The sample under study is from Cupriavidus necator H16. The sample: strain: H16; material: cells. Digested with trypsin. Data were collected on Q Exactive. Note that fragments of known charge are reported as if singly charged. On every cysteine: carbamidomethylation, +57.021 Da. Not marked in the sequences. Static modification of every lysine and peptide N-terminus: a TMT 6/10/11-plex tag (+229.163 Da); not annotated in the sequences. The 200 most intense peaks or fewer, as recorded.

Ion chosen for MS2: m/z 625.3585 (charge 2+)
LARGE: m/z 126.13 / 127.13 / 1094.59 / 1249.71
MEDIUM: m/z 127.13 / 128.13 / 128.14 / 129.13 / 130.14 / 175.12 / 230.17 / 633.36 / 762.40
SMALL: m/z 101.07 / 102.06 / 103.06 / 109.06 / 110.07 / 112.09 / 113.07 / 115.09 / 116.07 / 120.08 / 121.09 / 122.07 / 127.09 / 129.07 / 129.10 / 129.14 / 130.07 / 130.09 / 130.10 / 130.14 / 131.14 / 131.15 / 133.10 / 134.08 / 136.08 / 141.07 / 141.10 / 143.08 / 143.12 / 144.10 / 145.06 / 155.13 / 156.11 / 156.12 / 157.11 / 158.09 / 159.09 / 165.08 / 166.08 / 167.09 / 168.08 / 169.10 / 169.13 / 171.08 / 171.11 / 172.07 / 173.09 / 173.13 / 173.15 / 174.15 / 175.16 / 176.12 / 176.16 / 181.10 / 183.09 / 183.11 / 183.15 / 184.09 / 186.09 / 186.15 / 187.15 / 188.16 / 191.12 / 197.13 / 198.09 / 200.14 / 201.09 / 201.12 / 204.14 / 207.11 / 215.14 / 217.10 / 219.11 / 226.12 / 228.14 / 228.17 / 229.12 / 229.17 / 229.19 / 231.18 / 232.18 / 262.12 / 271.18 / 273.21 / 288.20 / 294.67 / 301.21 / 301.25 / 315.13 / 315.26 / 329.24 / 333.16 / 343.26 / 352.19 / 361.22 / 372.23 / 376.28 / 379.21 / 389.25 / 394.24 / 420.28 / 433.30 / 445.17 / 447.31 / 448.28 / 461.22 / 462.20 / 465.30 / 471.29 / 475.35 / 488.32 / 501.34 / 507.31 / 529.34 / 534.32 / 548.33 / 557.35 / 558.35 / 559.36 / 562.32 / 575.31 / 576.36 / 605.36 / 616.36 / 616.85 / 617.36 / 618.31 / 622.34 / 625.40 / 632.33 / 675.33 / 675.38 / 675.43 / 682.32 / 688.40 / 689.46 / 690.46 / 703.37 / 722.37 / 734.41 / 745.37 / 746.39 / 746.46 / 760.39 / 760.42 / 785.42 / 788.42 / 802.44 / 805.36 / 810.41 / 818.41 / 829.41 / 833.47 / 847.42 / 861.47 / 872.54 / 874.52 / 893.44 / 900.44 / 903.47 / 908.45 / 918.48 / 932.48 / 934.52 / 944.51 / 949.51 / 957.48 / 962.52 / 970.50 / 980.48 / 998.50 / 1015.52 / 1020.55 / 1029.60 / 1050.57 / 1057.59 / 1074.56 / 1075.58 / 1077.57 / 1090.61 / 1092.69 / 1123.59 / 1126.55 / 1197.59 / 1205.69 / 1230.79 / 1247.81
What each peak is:
102.06,imm E
112.09,imm R-NH3
120.08,imm F
121.09,imm F 13C
126.13,tag reporter
127.13,tag reporter
127.13,tag reporter
128.13,tag reporter
128.14,tag reporter
129.13,tag reporter
129.14,tag reporter
130.14,tag reporter
130.14,tag reporter
131.14,tag reporter
131.15,tag reporter
157.11,y1-H2O+
158.09,y1-NH3+
175.12,y1+
176.12,y1+ 13C
230.17,cleaved tag
231.18,cleaved tag 13C
232.18,cleaved tag 13C2
271.18,y2-NH3+
273.21,a1+
288.20,y2+
301.21,b1+
315.13,int. NAE
333.16,int. FNA
372.23,y3-NH3+
389.25,y3+
420.28,a2+
448.28,b2+
462.20,int. FNAE
471.29,y4-NH3+
488.32,y4+
534.32,a3+
562.32,b3+
605.36,a4+
616.36,parent-H2O++
616.85,parent-NH3++
617.36,y5+
633.36,b4+
688.40,y6+
734.41,a5+
745.37,b5-NH3+
762.40,b5+
785.42,y7-NH3+
802.44,y7+
833.47,a6+
861.47,b6+
932.48,y8-NH3+
934.52,a7+
944.51,b7-H2O+
949.51,y8+
962.52,b7+
1057.59,b8-H2O+
1249.71,parent+
Shortlist:
1) AFNAEVTLR (prob. 0.99)
Monoisotopic mass: 1248.7029 Da | Error: -0.4 ppm | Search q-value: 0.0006 | Protein's organism: Cupriavidus necator | Precursor neutral mass: 1248.702 Da